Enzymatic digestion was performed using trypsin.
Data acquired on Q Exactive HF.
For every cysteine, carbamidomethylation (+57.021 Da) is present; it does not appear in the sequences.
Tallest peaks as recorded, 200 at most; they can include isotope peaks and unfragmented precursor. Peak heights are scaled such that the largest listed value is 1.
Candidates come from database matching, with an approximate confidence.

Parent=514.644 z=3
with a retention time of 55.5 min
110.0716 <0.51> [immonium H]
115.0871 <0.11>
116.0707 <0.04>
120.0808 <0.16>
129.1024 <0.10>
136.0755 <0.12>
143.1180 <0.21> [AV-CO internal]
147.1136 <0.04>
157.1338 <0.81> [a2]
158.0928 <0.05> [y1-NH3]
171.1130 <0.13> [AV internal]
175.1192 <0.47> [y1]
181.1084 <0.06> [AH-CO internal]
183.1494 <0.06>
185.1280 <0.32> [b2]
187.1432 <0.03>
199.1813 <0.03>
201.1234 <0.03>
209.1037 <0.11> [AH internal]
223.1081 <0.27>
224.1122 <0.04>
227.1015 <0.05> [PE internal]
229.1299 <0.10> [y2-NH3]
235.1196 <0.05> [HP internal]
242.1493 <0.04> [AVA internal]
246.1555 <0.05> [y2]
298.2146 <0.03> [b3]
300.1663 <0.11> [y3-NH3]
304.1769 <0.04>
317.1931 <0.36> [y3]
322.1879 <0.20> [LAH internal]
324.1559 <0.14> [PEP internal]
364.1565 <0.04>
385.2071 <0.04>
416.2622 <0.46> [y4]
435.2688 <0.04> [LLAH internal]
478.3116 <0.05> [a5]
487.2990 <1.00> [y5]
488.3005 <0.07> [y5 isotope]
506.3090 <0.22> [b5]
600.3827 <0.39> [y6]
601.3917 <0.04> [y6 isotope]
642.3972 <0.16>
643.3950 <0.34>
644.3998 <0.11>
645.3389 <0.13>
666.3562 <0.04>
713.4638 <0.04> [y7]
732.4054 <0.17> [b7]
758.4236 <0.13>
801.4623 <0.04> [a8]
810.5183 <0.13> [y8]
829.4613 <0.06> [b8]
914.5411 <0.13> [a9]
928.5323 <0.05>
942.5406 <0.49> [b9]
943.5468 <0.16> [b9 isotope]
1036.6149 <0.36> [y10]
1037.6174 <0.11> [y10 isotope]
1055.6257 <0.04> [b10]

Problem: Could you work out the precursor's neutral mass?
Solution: (m/z − 1.00728) × 3 = 1540.910 Da.

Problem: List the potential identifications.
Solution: ALLAHPEPLIAVAAR
Conf.: 99%
Other contenders: -

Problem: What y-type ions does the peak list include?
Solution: y1, y2, y3, y4, y5, y6, y7, y8 and y10.